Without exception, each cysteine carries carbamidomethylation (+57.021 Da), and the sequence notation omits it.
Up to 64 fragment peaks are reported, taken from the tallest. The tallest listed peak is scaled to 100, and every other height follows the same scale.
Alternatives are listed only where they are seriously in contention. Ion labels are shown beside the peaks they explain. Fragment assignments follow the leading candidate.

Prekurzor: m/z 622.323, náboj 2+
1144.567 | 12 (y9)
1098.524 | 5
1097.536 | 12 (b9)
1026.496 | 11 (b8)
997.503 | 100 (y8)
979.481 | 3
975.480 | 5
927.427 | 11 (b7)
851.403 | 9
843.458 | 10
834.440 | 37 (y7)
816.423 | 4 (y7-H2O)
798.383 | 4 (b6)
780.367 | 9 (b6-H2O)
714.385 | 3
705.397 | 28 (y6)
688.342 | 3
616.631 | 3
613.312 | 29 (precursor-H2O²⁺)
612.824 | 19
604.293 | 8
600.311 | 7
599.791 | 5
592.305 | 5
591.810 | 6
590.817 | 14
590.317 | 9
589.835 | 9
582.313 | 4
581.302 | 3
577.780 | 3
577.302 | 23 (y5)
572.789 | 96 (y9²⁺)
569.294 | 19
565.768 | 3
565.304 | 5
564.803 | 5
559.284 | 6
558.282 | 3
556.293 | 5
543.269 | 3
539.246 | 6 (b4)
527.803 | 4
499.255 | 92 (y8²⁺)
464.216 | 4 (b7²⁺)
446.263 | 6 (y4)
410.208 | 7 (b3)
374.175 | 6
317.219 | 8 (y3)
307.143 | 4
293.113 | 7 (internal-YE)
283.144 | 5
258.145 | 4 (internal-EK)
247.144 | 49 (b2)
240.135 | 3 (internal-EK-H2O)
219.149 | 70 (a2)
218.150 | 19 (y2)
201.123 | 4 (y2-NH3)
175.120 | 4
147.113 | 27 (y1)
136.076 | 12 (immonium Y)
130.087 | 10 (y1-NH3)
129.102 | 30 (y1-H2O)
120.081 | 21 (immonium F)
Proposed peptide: VFYEKMEVAK
Posterior probability: 0.99
Could also be: none
Formula: C58H90N12O16S
Calculated mass: 1242.6318 Da
Bond coverage: 9 of 9
Precursor neutral mass: 1242.631 Da

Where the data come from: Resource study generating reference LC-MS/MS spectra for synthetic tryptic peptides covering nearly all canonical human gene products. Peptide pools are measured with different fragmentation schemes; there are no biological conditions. Sample conditions: run type: standard. Note that fragmentation was by HCD. Material: synthetic peptides.